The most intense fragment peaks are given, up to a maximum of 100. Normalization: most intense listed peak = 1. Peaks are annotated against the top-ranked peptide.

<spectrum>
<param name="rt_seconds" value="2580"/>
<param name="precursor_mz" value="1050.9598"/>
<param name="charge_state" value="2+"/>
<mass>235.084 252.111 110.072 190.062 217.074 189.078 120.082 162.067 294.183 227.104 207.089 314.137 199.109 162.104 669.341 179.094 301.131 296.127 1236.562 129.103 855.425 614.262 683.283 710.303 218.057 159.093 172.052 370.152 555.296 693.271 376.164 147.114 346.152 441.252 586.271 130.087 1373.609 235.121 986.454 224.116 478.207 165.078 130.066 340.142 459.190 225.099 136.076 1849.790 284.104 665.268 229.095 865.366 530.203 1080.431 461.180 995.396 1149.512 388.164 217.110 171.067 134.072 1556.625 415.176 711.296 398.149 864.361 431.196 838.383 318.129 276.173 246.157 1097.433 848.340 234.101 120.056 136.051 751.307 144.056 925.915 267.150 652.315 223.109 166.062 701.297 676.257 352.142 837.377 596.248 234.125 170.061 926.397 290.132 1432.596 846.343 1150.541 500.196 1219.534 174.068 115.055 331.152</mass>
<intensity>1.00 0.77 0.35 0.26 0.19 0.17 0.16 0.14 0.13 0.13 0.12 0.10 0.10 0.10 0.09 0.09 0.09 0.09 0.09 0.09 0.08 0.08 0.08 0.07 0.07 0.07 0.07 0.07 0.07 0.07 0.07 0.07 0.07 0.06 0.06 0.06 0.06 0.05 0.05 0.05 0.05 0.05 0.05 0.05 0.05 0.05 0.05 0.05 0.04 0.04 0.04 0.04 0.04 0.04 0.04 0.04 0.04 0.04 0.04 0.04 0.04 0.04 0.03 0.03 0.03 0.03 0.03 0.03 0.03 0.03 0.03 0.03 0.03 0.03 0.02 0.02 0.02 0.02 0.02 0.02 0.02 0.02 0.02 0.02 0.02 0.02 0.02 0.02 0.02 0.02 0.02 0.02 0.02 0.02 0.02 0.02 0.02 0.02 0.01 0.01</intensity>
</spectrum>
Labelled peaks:
ion	m/z
y1+ +K	147.114
y2+ +F	294.183
y3+ +F	441.252
y4+ +N	555.296
y5+ +N	669.341
y6+ +W	855.425
y7+ +M	986.454
y8+ +Y	1149.512
y9+ +S	1236.562
y10+ +H	1373.609
y14+	1849.790
b2+ +NH	252.111
b4+ +PE	478.207
b7+ +SYH	865.366
b11+	1432.596
y1-H2O+	129.103
y1-NH3+	130.087
y2-H2O+	276.173
y5-NH3+	652.315
y6-NH3+	838.383
y9-NH3+	1219.534
b2-H2O+	234.101
b2-NH3+	235.084
b3-H2O+	331.152
b4-NH3+	461.180
b6-H2O+	710.303
b7-NH3+	848.340
b9-H2O+	1097.433
a2+	224.116
internal PE-CO	199.109
internal HS-H2O	207.089
internal HS	225.099
internal PE	227.104
internal NN	229.095
internal HP	235.121
internal MW-CO	290.132
internal PES-H2O	296.127
internal YH	301.131
internal PES	314.137
internal MW	318.129
internal SYH-H2O	370.152
internal NNF	376.164
internal SYH	388.164
internal WNN	415.176
internal PESYH	614.262
internal PESYHS	701.297
H immonium	110.072
F immonium	120.082
Y immonium	136.076
W immonium	159.093
Peptide: NHPESYHSYMWNNFFK
ID confidence: confident, 99%
Modifications: none
Molecular formula: C98H125N25O26S
Precursor error: +4.9 ppm
Matched intensity: 67%
Bonds covered: 12 of 15
Source protein: Glucosamine-6-phosphate deaminase 2 (GNPDA2, Q8TDQ7)
Residues: 80-95

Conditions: Source organism: Homo sapiens. The protease here was trypsin. The spectra were recorded with HCD fragmentation.